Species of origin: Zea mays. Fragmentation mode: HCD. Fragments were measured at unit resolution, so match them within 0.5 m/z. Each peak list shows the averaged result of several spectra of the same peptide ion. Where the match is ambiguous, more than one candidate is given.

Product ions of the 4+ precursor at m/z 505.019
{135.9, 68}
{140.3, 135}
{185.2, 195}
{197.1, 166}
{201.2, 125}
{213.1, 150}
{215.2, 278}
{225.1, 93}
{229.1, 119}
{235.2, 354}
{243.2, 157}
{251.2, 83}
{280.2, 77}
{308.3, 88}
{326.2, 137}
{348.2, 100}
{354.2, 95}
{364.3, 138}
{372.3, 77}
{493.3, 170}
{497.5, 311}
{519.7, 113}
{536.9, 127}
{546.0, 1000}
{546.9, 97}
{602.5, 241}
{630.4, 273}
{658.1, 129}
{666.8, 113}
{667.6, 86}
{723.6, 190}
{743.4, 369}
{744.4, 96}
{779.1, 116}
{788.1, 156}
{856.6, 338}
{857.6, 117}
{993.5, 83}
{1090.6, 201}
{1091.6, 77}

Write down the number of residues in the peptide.
It contains 17 residues.

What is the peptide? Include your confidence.
1. ETLVELELPHLLHSC(+57.02)AR (99%)

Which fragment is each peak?
213.1 b2-H2O
229.1 y2-NH3
326.2 b3-H2O
364.3 y9³⁺
372.3 y6²⁺
493.3 y4
497.5 y8²⁺
536.9 y9-H2O²⁺
546.0 y9²⁺
602.5 y10²⁺
630.4 y5
658.1 y11-H2O²⁺
666.8 y11²⁺
723.6 y12²⁺
743.4 y6
744.4 y6 isotope
779.1 y13-H2O²⁺
788.1 y13²⁺
856.6 y7
857.6 y7 isotope
993.5 y8
1090.6 y9
1091.6 y9 isotope

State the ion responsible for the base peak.
The peak at m/z 546.0 belongs to y9²⁺, i.e. the last 9 residues (PHLLHSCAR), charge 2+.

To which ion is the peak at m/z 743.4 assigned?
m/z 743.4 is labelled y6, which refers to the last 6 residues (LHSCAR), charge 1+.

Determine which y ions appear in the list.
y4, y5, y6, y7, y8, y9, y10, y11, y12 and y13.